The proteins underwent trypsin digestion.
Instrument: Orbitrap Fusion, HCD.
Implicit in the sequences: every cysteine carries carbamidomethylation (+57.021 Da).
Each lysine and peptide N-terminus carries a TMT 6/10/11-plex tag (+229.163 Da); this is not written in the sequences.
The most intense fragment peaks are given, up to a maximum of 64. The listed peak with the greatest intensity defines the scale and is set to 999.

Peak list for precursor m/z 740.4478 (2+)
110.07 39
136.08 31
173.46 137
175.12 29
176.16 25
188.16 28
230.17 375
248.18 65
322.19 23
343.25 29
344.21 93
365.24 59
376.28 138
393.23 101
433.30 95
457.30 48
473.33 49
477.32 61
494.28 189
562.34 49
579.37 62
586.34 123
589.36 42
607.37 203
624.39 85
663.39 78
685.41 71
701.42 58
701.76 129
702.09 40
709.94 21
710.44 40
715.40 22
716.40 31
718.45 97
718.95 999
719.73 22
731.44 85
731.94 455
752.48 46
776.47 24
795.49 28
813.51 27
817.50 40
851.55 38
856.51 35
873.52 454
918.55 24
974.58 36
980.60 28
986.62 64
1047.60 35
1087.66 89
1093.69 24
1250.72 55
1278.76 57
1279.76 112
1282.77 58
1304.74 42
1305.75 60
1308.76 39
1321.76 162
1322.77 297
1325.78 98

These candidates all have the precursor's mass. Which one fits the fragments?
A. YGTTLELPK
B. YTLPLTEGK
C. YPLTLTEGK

Answer: B
Per candidate, the matched b and y ions number 4 for A, 14 for B and 10 for C.

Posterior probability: 0.99
Annotated peaks: 731.94 [precursor-NH3++] | 873.52 [y6] | 230.17 [intact tag] | 607.37 [b3] | 494.28 [b2] | 376.28 [y1] | 393.23 [b1] | 433.30 [y2] | 1087.66 [y8] | 731.44 [precursor-H2O++] | 663.39 [y4] | 986.62 [y7] | 579.37 [a3] | 365.24 [a1] | 562.34 [y3] | 589.36 [b3-H2O] | 817.50 [b5] | 1047.60 [b7] | 136.08 [imm Y] | 918.55 [b6] | 776.47 [y5]